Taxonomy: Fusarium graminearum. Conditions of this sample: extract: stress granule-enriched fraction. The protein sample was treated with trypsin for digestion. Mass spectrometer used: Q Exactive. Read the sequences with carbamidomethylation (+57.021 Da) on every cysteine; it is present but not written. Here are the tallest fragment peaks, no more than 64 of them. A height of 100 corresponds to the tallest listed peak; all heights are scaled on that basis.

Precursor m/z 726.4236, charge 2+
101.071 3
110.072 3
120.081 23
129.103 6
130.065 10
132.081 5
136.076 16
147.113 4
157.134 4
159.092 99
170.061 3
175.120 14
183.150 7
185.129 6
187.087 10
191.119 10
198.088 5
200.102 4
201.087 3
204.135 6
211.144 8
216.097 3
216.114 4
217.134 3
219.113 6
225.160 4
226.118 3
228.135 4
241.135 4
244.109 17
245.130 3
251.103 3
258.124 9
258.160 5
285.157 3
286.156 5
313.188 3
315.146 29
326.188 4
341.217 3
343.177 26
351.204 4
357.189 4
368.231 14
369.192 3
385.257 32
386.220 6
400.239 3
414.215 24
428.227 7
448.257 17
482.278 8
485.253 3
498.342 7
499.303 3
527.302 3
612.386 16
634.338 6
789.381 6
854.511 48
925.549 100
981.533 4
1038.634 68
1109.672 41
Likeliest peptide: VGWALAELNIPLR - almost certain, 99%
Precursor error: +2.1 ppm
Share of listed intensity explained: 74%
Bonds covered: 8 of 12
Neutral mass: 1450.833 Da
Marked peaks:
101.071 3 ?
110.072 3 ?
120.081 23 ?
129.103 6 a(2)
130.065 10 ?
132.081 5 ?
136.076 16 ?
147.113 4 ?
157.134 4 AL-CO internal
159.092 99 W immonium
170.061 3 ?
175.120 14 y(1)
183.150 7 IP-CO internal
185.129 6 AL internal
187.087 10 ?
191.119 10 ?
198.088 5 ?
200.102 4 ?
201.087 3 AE internal
204.135 6 ?
211.144 8 IP internal
216.097 3 ?
216.114 4 GW-CO internal
217.134 3 ?
219.113 6 ?
225.160 4 ?
226.118 3 ?
228.135 4 LN internal
241.135 4 ?
244.109 17 GW internal
245.130 3 ?
251.103 3 ?
258.124 9 WA internal
258.160 5 ?
285.157 3 ?
286.156 5 ?
313.188 3 ?
315.146 29 GWA internal
326.188 4 ?
341.217 3 LNI internal
343.177 26 b(3)
351.204 4 ?
357.189 4 ?
368.231 14 y(3)-NH3
369.192 3 ?
385.257 32 y(3)
386.220 6 a(4)
400.239 3 ?
414.215 24 b(4)
428.227 7 ?
448.257 17 ?
482.278 8 ?
485.253 3 ?
498.342 7 y(4)
499.303 3 a(5)
527.302 3 b(5)
612.386 16 y(5)
634.338 6 ?
789.381 6 ?
854.511 48 y(7)
925.549 100 y(8)
981.533 4 ?
1038.634 68 y(9)
1109.672 41 y(10)